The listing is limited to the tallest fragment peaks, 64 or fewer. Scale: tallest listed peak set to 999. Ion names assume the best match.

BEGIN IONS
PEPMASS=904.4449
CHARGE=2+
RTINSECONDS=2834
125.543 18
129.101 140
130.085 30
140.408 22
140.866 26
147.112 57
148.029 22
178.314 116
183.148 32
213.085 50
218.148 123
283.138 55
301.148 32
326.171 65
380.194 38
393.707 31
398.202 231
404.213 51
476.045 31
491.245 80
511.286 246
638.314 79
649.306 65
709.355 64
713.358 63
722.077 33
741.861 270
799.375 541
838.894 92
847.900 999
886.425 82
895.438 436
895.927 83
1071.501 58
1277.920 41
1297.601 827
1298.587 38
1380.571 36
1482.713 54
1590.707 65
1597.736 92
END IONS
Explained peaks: 147.112 -> y1, 218.148 -> y2, 404.213 -> y4, 491.245 -> y5, 638.314 -> y6, 709.355 -> y7, 1071.501 -> y10, 1297.601 -> y12, 649.306 -> y12(2+), 713.358 -> y13(2+), 1482.713 -> y14, 741.861 -> y14(2+), 1597.736 -> y15, 799.375 -> y15(2+), 847.900 -> y16(2+), 326.171 -> b3, 511.286 -> b5, 129.101 -> y1-18, 130.085 -> y1-17, 838.894 -> y16-18(2+), 183.148 -> a2, 895.438 -> p-18(2+), 895.927 -> p-17(2+), 213.085 -> internal-PD, 301.148 -> internal-DGK, 398.202 -> internal-PDGK
Potential peptides:
1. IPDGKPENTFAFSGEAK (confidence 0.99)
Mods: none; Theoretical neutral mass: 1806.8788 Da; Mass error: -2.0 ppm; Matched intensity: 88%; Neutral mass: 1806.875 Da; Order not shown by the fragments: P6-E7, N8-F10, G14-E15

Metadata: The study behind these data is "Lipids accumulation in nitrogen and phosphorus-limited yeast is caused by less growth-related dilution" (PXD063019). Organisms in this study: Yarrowia lipolytica and Rhodotorula toruloides. Conditions of this sample: strain: IFO0880; material: cells; method: label-free data-dependent acquisition, Orbitrap Fusion Lumos. The digestion used trypsin. These are HCD spectra.